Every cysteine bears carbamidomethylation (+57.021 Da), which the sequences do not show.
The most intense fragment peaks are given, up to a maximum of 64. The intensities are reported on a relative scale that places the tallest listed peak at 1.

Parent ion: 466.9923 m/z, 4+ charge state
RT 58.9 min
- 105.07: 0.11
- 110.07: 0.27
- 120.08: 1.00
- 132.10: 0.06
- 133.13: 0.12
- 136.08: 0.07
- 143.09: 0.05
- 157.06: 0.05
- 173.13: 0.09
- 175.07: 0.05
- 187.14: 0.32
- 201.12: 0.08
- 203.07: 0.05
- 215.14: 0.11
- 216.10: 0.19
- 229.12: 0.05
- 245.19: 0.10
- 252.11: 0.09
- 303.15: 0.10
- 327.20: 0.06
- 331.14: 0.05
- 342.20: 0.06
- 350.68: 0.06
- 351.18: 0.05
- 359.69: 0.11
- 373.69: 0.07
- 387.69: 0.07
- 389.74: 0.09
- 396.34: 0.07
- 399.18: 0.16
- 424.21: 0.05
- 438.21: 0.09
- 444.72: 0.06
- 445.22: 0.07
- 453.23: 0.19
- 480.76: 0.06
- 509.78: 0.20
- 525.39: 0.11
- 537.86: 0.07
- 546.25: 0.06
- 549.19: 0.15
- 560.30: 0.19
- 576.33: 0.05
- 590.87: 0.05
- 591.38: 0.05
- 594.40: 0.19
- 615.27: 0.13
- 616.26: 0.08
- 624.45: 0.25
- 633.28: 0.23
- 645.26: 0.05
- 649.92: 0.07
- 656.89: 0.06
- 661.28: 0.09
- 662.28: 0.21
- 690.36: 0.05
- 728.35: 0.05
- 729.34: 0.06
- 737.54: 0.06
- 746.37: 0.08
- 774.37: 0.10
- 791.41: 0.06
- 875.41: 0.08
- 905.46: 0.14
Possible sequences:
#1 FNHFSLTLNTNHGHIL, near certain, 99%
Theoretical neutral mass: 1863.9380 Da
Error: +1.1 ppm
Share of listed intensity explained: 60%
From protein: Glucose-6-phosphate isomerase (GPI, P06744)
Species: Homo sapiens
Observed mass: 1863.940 Da
Fragment assignments:
- 105.07: 0.11 [n/a]
- 110.07: 0.27 [immonium H]
- 120.08: 1.00 [immonium F]
- 132.10: 0.06 [y1]
- 133.13: 0.12 [n/a]
- 136.08: 0.07 [n/a]
- 143.09: 0.05 [n/a]
- 157.06: 0.05 [n/a]
- 173.13: 0.09 [SL-CO internal]
- 175.07: 0.05 [n/a]
- 187.14: 0.32 [LT-CO internal]
- 201.12: 0.08 [SL internal]
- 203.07: 0.05 [n/a]
- 215.14: 0.11 [LT internal]
- 216.10: 0.19 [NT internal]
- 229.12: 0.05 [n/a]
- 245.19: 0.10 [y2]
- 252.11: 0.09 [NH internal]
- 303.15: 0.10 [n/a]
- 327.20: 0.06 [n/a]
- 331.14: 0.05 [n/a]
- 342.20: 0.06 [n/a]
- 350.68: 0.06 [n/a]
- 351.18: 0.05 [n/a]
- 359.69: 0.11 [n/a]
- 373.69: 0.07 [b6(2+)]
- 387.69: 0.07 [n/a]
- 389.74: 0.09 [n/a]
- 396.34: 0.07 [n/a]
- 399.18: 0.16 [b3]
- 424.21: 0.05 [b7(2+)]
- 438.21: 0.09 [n/a]
- 444.72: 0.06 [y8-NH3(2+)]
- 445.22: 0.07 [y8-NH3(2+) M+1]
- 453.23: 0.19 [y8(2+)]
- 480.76: 0.06 [b8(2+)]
- 509.78: 0.20 [y9(2+)]
- 525.39: 0.11 [n/a]
- 537.86: 0.07 [n/a]
- 546.25: 0.06 [b4]
- 549.19: 0.15 [n/a]
- 560.30: 0.19 [y10(2+)]
- 576.33: 0.05 [y5]
- 590.87: 0.05 [n/a]
- 591.38: 0.05 [n/a]
- 594.40: 0.19 [n/a]
- 615.27: 0.13 [b5-H2O]
- 616.26: 0.08 [b5-NH3]
- 624.45: 0.25 [n/a]
- 633.28: 0.23 [b5]
- 645.26: 0.05 [n/a]
- 649.92: 0.07 [n/a]
- 656.89: 0.06 [n/a]
- 661.28: 0.09 [n/a]
- 662.28: 0.21 [n/a]
- 690.36: 0.05 [y6]
- 728.35: 0.05 [b6-H2O]
- 729.34: 0.06 [b6-NH3]
- 737.54: 0.06 [n/a]
- 746.37: 0.08 [b6]
- 774.37: 0.10 [n/a]
- 791.41: 0.06 [y7]
- 875.41: 0.08 [n/a]
- 905.46: 0.14 [y8]

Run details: Derived from Homo sapiens. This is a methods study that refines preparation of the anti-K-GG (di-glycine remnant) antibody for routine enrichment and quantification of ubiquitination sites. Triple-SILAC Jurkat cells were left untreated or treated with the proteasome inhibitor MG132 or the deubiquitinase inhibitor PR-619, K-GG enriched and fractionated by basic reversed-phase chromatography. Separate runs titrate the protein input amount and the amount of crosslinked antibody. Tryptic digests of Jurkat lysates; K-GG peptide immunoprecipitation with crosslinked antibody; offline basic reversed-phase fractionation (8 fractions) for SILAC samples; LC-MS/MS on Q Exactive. Conditions of this sample: strain: Jurkat; extract: K-GG peptide immunoprecipitation; method: SILAC triple labelling (light/medium/heavy), basic reversed-phase fractionation; fraction: basic reversed-phase fraction 4. The fragments were produced by HCD.